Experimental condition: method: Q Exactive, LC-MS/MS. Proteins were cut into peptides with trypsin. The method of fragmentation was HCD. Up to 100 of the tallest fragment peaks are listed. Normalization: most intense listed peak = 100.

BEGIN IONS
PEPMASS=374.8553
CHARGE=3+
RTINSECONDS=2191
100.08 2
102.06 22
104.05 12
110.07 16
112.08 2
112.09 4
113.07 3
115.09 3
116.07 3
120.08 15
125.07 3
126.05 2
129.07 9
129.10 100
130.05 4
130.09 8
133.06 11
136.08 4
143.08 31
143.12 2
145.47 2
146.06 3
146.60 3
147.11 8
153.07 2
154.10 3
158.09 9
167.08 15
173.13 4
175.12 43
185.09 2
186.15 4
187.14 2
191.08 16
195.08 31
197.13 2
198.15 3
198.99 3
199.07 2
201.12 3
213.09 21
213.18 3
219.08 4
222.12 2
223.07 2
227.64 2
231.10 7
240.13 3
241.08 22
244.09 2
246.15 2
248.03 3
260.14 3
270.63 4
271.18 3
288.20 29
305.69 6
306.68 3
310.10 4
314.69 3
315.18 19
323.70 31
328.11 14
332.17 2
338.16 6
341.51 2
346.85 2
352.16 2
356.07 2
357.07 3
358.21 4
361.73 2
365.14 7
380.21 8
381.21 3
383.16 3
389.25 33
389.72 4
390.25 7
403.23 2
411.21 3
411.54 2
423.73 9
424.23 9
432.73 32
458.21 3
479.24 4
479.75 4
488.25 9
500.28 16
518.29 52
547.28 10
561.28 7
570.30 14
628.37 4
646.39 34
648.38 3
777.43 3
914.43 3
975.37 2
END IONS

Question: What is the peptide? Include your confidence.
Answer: EESMKETLR
Confidence: almost certain

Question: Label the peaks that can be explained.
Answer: y4 (518.29), y1 (175.12), y5 (646.39), y3 (389.25), y7++ (432.73), y5++ (323.70), y2 (288.20), b2-H2O (241.08), a1 (102.06), y5-NH3++ (315.18), int(SM-CO) (191.08), y4-H2O (500.28), b3-H2O (328.11), imm M (104.05), y7-H2O++ isotope (424.23), y1-NH3 (158.09), y8-H2O++ (488.25), y7-H2O++ (423.73), y6-H2O++ (380.21), a2 (231.10), y5-H2O (628.37), int(SM) (219.08), imm R-NH3 (112.09), y2-NH3 (271.18), int(MK) (260.14), y5-H2O++ (314.69), y6 (777.43)